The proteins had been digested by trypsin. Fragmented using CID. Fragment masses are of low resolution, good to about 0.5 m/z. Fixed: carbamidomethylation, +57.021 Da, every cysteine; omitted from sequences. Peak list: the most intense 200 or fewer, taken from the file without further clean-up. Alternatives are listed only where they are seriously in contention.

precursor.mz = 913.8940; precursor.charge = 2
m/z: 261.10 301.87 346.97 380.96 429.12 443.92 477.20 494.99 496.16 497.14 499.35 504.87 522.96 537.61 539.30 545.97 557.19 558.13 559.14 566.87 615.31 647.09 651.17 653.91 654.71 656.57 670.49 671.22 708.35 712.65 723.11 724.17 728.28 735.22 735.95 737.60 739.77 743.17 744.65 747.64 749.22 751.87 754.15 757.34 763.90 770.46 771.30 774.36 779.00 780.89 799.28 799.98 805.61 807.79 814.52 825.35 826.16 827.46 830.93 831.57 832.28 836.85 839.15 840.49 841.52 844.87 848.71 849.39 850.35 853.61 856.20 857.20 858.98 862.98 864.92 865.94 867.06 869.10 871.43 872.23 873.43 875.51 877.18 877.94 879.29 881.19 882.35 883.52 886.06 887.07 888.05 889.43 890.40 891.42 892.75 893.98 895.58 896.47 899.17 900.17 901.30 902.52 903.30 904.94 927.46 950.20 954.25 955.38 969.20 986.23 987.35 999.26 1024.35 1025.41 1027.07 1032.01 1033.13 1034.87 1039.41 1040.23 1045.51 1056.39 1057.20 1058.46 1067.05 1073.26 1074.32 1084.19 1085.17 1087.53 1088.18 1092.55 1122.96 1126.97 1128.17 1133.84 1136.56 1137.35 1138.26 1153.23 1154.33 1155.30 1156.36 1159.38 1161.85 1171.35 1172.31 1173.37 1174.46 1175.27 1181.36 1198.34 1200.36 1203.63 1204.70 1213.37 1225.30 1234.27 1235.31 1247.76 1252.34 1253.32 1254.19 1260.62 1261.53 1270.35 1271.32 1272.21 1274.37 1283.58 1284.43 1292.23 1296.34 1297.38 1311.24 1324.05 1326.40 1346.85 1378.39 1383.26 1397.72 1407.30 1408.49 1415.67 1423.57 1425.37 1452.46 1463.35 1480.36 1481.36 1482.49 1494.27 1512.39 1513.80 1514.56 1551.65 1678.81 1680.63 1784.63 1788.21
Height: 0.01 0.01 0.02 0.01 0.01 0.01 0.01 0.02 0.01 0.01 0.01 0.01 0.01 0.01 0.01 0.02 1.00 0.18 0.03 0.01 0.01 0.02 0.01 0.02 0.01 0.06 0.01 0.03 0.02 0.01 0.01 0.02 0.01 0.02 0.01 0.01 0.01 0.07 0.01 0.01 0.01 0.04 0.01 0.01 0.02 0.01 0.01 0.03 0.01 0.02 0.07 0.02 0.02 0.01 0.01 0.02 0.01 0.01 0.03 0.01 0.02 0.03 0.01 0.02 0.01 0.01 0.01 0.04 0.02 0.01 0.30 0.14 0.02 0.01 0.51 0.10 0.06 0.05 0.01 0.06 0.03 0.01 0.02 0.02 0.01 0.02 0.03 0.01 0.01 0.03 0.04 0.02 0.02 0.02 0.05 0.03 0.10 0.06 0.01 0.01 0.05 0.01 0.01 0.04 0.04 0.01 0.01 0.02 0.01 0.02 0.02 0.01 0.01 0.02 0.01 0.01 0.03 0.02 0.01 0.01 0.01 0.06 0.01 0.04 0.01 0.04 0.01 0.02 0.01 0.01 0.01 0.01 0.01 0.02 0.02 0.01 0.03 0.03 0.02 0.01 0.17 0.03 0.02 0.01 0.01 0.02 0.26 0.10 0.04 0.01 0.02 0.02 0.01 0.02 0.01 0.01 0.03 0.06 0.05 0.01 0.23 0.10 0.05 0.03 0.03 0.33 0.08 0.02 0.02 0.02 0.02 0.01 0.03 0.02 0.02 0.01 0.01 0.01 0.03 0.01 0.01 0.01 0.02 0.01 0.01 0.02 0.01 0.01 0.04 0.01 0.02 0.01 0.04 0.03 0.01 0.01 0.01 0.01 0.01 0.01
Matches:
1. GGSISEAS(+79.97)GEESVPLGDR (prob. 0.95)
Theoretical neutral mass: 1825.7731 Da | Precursor error: +0.2 ppm | Explained intensity: 49% | Bonds covered: 10 of 17 | Neutral mass: 1825.773 Da
Assigned peaks:
y3	346.97
y5	557.19
y5 13C	558.13
b8-98	671.22
y7	743.17
p-98^2+	864.92
y8	872.23
p-18^2+	904.94
b10	955.38
y10	1058.46
b12-98	1073.26
b12-98 13C	1074.32
b12-17	1154.33
b12-17 13C	1155.30
b12	1171.35
b13-98	1172.31
b13-98 13C	1173.37
y11	1225.30
b13-18	1252.34
b13-18 13C	1253.32
b13	1270.35
b13 13C	1271.32
y12	1296.34
y12 13C	1297.38
y13	1425.37
b15	1480.36
b15 13C	1481.36
y14	1512.39